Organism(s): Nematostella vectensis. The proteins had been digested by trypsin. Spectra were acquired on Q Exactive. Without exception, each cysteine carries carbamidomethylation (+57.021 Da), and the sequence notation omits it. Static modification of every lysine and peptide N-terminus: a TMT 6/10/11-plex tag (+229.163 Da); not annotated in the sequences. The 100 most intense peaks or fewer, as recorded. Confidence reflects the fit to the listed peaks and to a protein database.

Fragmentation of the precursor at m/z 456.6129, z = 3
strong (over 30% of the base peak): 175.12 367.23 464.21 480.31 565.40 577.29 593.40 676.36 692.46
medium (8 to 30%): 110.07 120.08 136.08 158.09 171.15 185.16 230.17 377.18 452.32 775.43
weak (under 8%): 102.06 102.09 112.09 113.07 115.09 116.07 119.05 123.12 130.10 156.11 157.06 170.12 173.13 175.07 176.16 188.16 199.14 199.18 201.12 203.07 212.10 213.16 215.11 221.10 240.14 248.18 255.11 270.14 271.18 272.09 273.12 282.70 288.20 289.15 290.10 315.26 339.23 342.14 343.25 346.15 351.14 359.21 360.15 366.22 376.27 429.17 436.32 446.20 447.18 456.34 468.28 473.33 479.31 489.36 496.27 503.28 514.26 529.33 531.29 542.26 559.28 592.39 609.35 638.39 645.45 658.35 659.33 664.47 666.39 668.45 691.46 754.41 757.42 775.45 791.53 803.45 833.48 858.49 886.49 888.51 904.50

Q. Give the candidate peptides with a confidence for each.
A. HLIVVLSSDR
Probability correct: 0.99
Alternatives: none

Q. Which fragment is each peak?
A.
imm. H 110.07
imm. R-NH3 112.09
int SS-H2O 157.06
y1-NH3 158.09
int VV-CO 171.15
int LS-CO 173.13
int SS 175.07
y1 175.12
int IV-CO 185.16
int VV 199.14
int LS 201.12
int SD 203.07
int IV 213.16
cleaved tag 230.17
int SSD-H2O 272.09
y2-NH3 273.12
y5 2+ 289.15
int SSD 290.10
a1 339.23
y3-NH3 360.15
b1 367.23
y3 377.18
y4-H2O 446.20
y4-NH3 447.18
a2 452.32
y4 464.21
b2 480.31
y5-H2O 559.28
a3 565.40
y5 577.29
b3 593.40
y6-H2O 658.35
y6-NH3 659.33
a4 664.47
y6 676.36
b4 692.46
y7-H2O 757.42
y7 775.43
b5 791.53
y8 888.51

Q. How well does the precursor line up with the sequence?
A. The calculated m/z equals 456.6118; accordingly, the error equals +2.4 ppm.